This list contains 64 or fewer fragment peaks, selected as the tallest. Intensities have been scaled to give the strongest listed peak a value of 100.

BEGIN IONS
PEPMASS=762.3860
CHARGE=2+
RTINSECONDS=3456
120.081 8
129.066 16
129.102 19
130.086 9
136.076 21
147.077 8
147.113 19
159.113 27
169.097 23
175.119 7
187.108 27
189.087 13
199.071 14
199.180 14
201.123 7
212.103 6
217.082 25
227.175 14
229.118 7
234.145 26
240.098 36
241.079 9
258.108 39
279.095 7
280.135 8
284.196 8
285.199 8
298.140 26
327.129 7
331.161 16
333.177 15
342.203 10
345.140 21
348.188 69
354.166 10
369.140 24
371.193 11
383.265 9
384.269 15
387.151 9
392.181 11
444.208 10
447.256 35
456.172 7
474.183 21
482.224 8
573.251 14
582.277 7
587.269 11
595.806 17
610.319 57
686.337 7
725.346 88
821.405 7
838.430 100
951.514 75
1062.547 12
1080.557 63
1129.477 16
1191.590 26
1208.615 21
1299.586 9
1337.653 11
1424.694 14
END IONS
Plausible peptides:
1) VSEQELLDYVNSK [99%]
Mods: none
Theoretical neutral mass: 1522.7515 Da
Error: +3.9 ppm
Intensity explained: 86%
Precursor neutral mass: 1522.757 Da
Residues the ladder does not order: none
Ions assigned: y1-H2O = 129.102, y1-NH3 = 130.086, Y immonium = 136.076, y1 = 147.113, a2 = 159.113, b2-H2O = 169.097, b2 = 187.108, internal SE-CO = 189.087, internal SE-H2O = 199.071, internal LL-CO = 199.180, internal LD-CO = 201.123, internal SE = 217.082, internal LL = 227.175, internal LD = 229.118, y2 = 234.145, internal EQ-H2O = 240.098, internal EQ = 258.108, internal DY = 279.095, b3-H2O = 298.140, internal SEQ-H2O = 327.129, y3-NH3 = 331.161, internal LLD = 342.203, internal SEQ = 345.140, y3 = 348.188, internal EQE-H2O = 369.140, internal QEL = 371.193, internal EQE = 387.151, internal LDY = 392.181, b4 = 444.208, y4 = 447.256, internal SEQE = 474.183, b5 = 573.251, y10-H2O++ = 595.806, y5 = 610.319, b6 = 686.337, y6 = 725.346, y7-NH3 = 821.405, y7 = 838.430, y8 = 951.514, y9-H2O = 1062.547, y9 = 1080.557, y10-NH3 = 1191.590, y10 = 1208.615, y11 = 1337.653, y12 = 1424.694

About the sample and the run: Conditions of this sample: organism: Metallosphaera javensis and Candidatus Micrarchaeota ARM-1; material: whole cells; treatment: co-culture with symbiont ARM-1. Cleavage enzyme: trypsin. Fragmentation was carried out by HCD, with Orbitrap Exploris 480 as the instrument.